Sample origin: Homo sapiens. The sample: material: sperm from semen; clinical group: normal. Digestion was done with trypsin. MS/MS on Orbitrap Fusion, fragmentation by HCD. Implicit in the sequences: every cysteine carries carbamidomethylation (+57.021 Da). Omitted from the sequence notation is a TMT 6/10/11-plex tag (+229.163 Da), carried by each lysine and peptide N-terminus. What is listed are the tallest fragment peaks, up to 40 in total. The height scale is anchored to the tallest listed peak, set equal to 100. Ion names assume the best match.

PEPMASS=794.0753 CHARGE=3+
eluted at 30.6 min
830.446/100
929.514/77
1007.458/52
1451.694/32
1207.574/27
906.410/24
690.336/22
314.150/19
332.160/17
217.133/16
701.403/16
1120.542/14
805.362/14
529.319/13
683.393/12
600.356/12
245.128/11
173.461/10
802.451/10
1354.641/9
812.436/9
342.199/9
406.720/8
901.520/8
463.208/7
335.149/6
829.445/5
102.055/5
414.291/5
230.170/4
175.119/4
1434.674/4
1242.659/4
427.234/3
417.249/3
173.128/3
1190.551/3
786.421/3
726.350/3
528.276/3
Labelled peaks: 175.119 [y1 +R] | 335.149 [y2 +C] | 463.208 [y3 +Q] | 690.336 [y5 +NL] | 805.362 [y6 +D] | 906.410 [y7 +T] | 1007.458 [y8 +T] | 1120.542 [y9 +I] | 1207.574 [y10 +S] | 1354.641 [y11 +F] | 1451.694 [y12 +P] | 726.350 [y12(2+)] | 414.291 [b2 +AL] | 529.319 [b3 +D] | 600.356 [b4 +A] | 701.403 [b5 +T] | 830.446 [b6 +E] | 929.514 [b7 +V] | 1190.551 [y10-NH3] | 1434.674 [y12-NH3] | 683.393 [b5-H2O] | 812.436 [b6-H2O] | 1242.659 [b10-H2O] | 802.451 [a6] | 901.520 [a7] | 217.133 [internal PF-CO] | 245.128 [internal PF] | 314.150 [internal PFS-H2O] | 332.160 [internal PFS] | 102.055 [immonium E] | 230.170 [intact tag]
Sequences that fit:
- ALDATEVPFSITTDNLQCR (near certain, 99%)
Modifications: only the fixed ones
Chemical formula: C99[13C]4H167N26[15N]O35S
Calculated monoisotopic mass: 2379.1943 Da
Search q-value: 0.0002
Neutral mass: 2379.204 Da
Order not fixed by the main ion series: A1-L2, N15-L16